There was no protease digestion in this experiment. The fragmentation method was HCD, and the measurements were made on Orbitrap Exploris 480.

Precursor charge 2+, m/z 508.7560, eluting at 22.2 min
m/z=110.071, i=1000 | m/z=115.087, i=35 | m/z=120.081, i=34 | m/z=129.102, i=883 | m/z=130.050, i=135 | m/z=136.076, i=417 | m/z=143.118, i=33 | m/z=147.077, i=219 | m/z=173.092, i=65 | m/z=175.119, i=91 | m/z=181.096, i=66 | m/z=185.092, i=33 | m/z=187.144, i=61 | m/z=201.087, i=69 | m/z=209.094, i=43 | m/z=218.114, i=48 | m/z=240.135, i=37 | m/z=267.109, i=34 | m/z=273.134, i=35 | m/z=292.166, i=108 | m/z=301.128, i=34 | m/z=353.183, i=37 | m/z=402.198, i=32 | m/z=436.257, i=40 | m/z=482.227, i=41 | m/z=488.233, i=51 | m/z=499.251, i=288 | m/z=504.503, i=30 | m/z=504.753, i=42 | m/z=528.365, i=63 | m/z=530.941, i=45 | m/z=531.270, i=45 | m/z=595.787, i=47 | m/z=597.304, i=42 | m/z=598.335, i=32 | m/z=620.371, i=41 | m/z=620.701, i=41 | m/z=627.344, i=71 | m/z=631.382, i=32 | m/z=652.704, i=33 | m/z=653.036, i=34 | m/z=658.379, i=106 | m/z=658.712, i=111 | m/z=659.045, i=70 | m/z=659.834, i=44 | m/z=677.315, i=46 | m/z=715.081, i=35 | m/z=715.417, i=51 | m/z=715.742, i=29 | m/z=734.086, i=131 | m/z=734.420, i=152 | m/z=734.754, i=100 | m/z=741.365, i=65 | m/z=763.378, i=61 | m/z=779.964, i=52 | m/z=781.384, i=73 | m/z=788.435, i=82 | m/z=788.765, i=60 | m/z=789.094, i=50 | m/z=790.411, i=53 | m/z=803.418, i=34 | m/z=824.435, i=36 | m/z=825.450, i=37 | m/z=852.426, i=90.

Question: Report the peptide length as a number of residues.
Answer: Residues: 9.

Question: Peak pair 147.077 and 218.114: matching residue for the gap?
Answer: Observed difference: 71.037. Matching residue: alanine (A). Residue mass: 71.037.

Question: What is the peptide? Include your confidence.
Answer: EPYKPPSAQ
Certainty: 99%

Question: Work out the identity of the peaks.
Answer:
  130.050 y1-NH3
  136.076 Y immonium
  147.077 y1
  201.087 y2-NH3
  209.094 b2-H2O
  218.114 y2
  353.183 int(PPSA)
  402.198 y4
  482.227 y5-NH3
  499.251 y5
  597.304 b5-H2O
  627.344 y6
  781.384 b7-H2O
  790.411 y7
  852.426 b8-H2O